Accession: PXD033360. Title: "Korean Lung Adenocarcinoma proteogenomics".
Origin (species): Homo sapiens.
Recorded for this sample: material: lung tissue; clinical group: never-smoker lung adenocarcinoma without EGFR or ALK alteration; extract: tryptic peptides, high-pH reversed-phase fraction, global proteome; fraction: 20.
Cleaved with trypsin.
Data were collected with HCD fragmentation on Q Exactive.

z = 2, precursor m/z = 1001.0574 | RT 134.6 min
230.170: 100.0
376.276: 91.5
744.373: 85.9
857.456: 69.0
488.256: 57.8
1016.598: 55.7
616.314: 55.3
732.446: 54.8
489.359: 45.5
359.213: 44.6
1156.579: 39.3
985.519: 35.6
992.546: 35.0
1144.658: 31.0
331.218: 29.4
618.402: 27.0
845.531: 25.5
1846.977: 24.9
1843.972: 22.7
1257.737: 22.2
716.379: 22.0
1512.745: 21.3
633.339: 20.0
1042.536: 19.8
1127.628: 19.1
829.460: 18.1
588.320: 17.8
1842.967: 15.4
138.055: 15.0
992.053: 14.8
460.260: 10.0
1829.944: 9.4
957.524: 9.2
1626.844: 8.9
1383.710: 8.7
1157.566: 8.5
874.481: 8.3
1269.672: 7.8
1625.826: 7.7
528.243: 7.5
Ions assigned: y1 376.276 | y2 489.359 | y3 618.402 | y4 732.446 | y5 845.531 | y7 1016.598 | y8 1144.658 | y9 1257.737 | b1 359.213 | b2 488.256 | b3 616.314 | b4 744.373 | b5 857.456 | b6 985.519 | b7 1042.536 | b8 1156.579 | b9 1269.672 | b10 1383.710 | b11 1512.745 | b12 1625.826 | y8-NH3 1127.628 | a1 331.218 | a2 460.260 | a3 588.320 | a4 716.379 | a5 829.460 | a6 957.524 | p-H2O 2+ 992.053 | p-NH3 2+ 992.546 | whole tag 230.170
Peptide: (+229.16)-EEQQLQGNINELK(+229.16), probability 99%
Theoretical neutral mass: 2000.0944 Da; Intensity explained: 89%; Bonds covered: 12 of 12; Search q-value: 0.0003; Source protein: Early endosome antigen 1 (EEA1, Q15075); Protein's organism: Homo sapiens; Measured neutral mass: 2000.100 Da; Order not fixed by the main ion series: none